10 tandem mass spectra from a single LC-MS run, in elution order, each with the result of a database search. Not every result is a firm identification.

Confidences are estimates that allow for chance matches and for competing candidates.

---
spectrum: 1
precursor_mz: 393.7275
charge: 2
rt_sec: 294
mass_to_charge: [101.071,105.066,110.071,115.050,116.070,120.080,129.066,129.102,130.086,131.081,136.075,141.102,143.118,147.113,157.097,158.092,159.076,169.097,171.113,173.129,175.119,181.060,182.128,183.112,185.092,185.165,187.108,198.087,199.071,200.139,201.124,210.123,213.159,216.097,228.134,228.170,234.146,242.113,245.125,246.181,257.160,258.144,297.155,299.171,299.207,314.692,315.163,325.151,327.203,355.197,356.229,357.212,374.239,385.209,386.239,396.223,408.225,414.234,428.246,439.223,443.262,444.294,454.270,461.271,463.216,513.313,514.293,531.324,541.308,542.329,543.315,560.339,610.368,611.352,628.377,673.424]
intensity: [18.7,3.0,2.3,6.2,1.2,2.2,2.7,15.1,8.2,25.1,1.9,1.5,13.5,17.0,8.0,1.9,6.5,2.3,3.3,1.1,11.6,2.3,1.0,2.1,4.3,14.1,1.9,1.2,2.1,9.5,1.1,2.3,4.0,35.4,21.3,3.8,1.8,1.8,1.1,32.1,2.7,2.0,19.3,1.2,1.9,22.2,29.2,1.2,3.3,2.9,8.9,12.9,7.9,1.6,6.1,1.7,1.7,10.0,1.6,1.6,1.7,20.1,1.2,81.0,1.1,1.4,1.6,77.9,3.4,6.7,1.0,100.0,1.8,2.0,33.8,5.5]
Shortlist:
1. ASVPVSAR [65%]
Marked peaks: 131.081 = a2 | 158.092 = y1-NH3 | 159.076 = b2 | 175.119 = y1 | 258.144 = b3 | 314.692 = y6++ | 327.203 = a4 | 355.197 = b4 | 385.209 = parent-NH3++ | 454.270 = b5 | 610.368 = y6-H2O | 611.352 = y6-NH3 | 628.377 = y6

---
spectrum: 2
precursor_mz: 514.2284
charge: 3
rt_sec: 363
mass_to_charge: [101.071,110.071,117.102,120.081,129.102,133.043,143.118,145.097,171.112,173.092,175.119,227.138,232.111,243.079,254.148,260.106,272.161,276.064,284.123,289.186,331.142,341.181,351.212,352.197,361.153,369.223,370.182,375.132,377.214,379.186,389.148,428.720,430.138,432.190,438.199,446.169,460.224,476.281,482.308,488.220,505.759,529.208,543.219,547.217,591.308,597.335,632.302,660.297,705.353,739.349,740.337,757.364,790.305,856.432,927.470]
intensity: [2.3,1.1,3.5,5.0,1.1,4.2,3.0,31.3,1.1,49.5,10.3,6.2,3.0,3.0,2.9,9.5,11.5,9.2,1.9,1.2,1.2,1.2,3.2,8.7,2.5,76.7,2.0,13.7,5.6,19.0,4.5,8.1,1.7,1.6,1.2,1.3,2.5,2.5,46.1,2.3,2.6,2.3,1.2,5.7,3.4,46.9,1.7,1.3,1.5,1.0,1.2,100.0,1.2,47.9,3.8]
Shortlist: unknown

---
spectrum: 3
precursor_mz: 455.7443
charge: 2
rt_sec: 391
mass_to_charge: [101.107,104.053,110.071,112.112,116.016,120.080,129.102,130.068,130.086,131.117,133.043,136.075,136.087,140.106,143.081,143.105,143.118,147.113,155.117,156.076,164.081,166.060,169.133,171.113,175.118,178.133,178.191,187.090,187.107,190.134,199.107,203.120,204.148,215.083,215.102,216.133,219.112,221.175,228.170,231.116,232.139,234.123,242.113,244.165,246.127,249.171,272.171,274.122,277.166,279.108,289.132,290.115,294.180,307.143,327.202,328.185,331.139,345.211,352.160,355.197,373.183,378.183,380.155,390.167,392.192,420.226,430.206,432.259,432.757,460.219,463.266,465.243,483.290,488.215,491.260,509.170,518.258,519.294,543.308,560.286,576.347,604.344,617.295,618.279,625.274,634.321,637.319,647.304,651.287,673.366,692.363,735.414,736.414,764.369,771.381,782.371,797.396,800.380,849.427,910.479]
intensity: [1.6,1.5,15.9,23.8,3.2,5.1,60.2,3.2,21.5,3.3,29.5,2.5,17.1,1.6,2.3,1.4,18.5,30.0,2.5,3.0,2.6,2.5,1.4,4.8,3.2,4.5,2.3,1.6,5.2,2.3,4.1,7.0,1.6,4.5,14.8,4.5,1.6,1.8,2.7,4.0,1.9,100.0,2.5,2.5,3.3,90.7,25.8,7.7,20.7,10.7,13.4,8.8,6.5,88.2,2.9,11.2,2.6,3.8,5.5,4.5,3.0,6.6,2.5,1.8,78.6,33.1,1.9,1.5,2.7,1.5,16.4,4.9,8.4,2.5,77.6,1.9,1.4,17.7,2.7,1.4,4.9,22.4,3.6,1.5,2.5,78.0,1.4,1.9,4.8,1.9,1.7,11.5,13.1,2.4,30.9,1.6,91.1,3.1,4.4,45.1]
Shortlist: unassigned

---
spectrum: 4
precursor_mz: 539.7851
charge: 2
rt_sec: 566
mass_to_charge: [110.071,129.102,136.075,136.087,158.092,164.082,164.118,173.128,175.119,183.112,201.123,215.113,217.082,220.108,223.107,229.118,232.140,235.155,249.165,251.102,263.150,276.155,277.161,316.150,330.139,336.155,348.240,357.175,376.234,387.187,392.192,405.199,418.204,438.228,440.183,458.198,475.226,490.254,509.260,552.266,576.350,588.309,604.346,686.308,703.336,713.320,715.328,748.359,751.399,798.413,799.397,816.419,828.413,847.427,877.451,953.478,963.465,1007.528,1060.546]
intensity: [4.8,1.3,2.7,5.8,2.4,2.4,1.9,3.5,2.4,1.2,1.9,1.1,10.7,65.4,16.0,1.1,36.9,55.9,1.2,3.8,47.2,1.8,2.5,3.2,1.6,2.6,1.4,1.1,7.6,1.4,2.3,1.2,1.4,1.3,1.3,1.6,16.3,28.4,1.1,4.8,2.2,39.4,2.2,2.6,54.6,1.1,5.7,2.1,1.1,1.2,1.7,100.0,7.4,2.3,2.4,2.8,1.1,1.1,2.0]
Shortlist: not identified

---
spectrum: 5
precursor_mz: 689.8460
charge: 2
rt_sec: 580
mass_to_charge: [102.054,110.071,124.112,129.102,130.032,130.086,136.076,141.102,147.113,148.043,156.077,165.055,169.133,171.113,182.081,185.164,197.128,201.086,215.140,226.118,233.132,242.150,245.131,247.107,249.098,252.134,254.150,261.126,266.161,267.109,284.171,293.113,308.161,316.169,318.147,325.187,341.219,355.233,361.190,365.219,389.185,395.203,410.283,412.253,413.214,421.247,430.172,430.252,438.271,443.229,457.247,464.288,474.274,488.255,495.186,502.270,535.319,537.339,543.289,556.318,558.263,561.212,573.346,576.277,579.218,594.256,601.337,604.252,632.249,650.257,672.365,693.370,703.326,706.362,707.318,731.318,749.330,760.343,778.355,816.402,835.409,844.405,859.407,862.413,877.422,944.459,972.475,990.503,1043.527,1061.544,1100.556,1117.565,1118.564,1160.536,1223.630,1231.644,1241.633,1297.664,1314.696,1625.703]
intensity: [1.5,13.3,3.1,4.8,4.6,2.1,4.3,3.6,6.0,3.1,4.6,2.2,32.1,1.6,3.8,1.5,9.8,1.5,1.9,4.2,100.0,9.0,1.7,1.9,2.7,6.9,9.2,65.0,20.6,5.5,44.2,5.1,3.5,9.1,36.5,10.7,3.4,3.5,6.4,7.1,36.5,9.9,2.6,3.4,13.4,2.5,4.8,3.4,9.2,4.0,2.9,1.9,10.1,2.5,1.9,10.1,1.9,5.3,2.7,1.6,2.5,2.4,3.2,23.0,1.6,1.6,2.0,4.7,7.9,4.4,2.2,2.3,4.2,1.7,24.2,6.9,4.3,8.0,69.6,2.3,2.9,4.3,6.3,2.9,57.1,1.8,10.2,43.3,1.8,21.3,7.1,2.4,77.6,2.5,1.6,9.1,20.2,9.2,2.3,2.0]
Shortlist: not identified

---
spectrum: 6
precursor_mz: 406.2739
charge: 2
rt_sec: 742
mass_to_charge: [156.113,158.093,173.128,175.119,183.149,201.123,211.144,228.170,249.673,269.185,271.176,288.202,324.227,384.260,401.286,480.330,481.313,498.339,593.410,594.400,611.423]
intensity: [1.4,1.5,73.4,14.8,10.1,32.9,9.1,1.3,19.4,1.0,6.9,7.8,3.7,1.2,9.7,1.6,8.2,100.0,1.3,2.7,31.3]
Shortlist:
1. SLLPILR [70%]
2. SLLPLLR [20%]
Marked peaks for the leading candidate: 158.093 = y1-NH3 | 173.128 = a2 | 175.119 = y1 | 183.149 = internal LP-CO | 201.123 = b2 | 211.144 = internal LP | 249.673 = y4++ | 271.176 = y2-NH3 | 288.202 = y2 | 324.227 = internal LLP | 384.260 = y3-NH3 | 401.286 = y3 | 480.330 = y4-H2O | 481.313 = y4-NH3 | 498.339 = y4 | 594.400 = y5-NH3 | 611.423 = y5

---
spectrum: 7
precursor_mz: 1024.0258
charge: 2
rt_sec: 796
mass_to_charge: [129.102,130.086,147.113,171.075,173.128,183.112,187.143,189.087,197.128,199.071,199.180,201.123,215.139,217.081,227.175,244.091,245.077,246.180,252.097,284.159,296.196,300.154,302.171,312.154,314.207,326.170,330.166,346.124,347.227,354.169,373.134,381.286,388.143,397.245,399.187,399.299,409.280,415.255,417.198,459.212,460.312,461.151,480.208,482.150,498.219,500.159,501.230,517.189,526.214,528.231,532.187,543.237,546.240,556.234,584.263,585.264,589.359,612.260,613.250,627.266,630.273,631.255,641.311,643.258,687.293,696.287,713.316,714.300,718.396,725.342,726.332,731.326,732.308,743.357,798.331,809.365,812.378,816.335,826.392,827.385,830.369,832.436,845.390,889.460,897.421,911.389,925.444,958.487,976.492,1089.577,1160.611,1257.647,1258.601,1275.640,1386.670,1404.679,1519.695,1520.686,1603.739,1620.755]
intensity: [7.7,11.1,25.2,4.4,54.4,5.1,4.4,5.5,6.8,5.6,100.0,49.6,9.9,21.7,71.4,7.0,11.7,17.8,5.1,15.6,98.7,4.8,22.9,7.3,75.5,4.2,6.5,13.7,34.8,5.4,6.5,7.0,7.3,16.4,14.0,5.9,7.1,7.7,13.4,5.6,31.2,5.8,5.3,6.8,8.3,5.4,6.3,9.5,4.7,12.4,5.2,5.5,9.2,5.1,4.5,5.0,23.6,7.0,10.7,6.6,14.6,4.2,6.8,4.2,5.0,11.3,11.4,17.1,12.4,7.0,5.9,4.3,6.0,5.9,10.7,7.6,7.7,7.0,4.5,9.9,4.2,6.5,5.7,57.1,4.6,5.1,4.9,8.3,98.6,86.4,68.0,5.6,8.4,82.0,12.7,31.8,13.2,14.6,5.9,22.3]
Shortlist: not identified

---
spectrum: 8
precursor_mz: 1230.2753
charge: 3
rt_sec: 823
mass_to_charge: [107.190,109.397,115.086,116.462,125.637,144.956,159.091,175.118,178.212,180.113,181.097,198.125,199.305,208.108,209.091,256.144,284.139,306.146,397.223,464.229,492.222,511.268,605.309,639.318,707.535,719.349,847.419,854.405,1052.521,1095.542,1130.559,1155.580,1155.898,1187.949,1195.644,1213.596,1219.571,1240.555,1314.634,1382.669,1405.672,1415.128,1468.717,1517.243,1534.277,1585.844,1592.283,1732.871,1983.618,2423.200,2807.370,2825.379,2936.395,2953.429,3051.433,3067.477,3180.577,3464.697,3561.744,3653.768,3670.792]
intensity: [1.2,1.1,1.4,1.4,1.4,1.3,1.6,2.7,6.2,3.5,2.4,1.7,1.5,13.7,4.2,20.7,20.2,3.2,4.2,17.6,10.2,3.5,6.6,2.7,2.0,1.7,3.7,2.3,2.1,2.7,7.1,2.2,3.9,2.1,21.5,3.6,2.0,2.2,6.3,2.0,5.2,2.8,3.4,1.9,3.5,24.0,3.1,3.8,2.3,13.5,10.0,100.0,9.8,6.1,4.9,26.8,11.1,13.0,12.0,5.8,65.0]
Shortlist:
1. QPPWLNQPTGFYASSSVQDFSRPPPQLVSTSNR [90%]
Modified residues: none
Calculated monoisotopic mass: 3687.8070 Da
Marked peaks: 159.091 = Imm-W | 175.118 = y1 | 198.125 = a2 | 208.108 = b2-H2O | 209.091 = b2-NH3 | 256.144 = internal PW-CO | 284.139 = internal PW | 306.146 = b3-NH3 | 397.223 = internal PWL | 492.222 = b4-NH3 | 511.268 = internal PWLN | 605.309 = b5-NH3 | 719.349 = b6-NH3 | 847.419 = b7-NH3 | 1130.559 = y21++ | 1195.644 = y11 | 1468.717 = y27-NH3++ | 1585.844 = y14 | 2423.200 = y22 | 2807.370 = y26-H2O | 2825.379 = y26 | 2936.395 = y27-NH3 | 2953.429 = y27 | 3067.477 = y28 | 3180.577 = y29

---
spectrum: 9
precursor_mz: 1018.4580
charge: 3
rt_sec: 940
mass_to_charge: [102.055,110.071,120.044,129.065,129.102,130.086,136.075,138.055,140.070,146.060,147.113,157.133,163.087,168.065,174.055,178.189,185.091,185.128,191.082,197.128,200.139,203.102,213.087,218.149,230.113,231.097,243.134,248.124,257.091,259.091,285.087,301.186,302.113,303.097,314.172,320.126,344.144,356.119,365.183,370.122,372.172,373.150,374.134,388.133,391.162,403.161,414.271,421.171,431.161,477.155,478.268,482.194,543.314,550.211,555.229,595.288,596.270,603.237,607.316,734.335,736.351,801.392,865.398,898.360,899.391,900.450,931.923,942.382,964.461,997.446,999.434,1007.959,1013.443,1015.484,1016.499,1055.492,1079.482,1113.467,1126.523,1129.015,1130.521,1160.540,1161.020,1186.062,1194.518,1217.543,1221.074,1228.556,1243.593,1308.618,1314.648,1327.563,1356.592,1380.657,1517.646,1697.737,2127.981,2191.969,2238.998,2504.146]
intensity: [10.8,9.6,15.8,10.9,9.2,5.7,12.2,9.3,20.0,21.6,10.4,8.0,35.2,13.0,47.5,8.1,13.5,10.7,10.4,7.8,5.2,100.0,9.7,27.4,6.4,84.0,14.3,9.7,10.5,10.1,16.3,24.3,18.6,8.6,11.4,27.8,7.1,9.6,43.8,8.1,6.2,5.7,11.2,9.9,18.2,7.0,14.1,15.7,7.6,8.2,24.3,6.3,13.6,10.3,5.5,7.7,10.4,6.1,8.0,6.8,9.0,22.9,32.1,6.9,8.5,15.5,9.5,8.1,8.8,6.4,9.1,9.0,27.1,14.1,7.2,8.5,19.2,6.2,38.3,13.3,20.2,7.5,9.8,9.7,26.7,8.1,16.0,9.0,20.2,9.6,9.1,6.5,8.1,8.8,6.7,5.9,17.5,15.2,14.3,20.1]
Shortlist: none found

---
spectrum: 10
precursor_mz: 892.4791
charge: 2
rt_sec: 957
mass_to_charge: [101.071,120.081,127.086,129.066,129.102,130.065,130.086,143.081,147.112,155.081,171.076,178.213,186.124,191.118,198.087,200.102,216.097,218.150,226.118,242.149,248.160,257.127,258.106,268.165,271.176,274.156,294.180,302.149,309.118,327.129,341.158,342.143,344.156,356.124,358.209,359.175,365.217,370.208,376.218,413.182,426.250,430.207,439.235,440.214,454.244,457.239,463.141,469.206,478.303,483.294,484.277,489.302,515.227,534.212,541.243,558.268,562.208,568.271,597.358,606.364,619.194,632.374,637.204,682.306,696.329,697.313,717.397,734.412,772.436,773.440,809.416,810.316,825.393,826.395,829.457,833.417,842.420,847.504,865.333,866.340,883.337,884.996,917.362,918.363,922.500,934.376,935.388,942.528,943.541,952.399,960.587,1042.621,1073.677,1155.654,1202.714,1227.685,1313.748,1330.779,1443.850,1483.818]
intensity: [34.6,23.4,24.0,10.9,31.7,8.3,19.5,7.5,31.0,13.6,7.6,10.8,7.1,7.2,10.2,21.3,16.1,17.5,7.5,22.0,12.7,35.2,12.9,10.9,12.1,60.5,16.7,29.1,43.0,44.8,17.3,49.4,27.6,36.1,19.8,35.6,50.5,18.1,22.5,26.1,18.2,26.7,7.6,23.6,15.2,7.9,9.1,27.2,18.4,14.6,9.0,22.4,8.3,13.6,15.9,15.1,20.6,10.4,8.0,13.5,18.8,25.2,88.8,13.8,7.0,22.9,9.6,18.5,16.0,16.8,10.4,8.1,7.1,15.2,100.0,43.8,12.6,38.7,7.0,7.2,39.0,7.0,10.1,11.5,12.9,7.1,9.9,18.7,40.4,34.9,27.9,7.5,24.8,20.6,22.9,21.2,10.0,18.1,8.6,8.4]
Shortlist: no reliable match

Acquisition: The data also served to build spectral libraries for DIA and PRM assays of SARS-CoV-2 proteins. Cleaved with trypsin. MS/MS acquired on Orbitrap Fusion Lumos.